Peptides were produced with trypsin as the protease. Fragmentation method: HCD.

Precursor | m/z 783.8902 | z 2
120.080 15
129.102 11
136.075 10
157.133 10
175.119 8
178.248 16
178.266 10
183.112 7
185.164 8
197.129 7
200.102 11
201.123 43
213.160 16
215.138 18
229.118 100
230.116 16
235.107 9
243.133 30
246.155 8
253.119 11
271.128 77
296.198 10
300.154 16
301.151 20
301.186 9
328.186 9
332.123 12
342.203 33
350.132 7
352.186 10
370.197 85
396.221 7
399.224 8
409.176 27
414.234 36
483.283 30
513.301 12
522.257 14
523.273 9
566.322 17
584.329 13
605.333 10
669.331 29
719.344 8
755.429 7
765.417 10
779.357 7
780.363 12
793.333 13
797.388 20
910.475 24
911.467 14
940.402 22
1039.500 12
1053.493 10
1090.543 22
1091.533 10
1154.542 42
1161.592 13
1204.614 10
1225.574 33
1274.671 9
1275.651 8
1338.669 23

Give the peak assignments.
- 229.118: b2
- 201.123: a2
- 1154.542: y9
- 1225.574: y10
- 342.203: b3
- 669.331: y5
- 409.176: y3
- 910.475: y7
- 1338.669: y11
- 1090.543: y9-CH4SO
- 797.388: y6
- 300.154: int. LAD
- 120.080: immonium F
- 522.257: y4
- 780.363: y6-NH3
- 1039.500: y8
- 129.102: y1-H2O
- 605.333: y5-CH4SO
- 1274.671: y11-CH4SO

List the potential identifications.
VELADELQFIM(ox)DK, probability 99%

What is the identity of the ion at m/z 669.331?
The signal at m/z 669.331 is annotated y5: the last 5 residues (FIMDK), charge 1+.

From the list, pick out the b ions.
b2 and b3.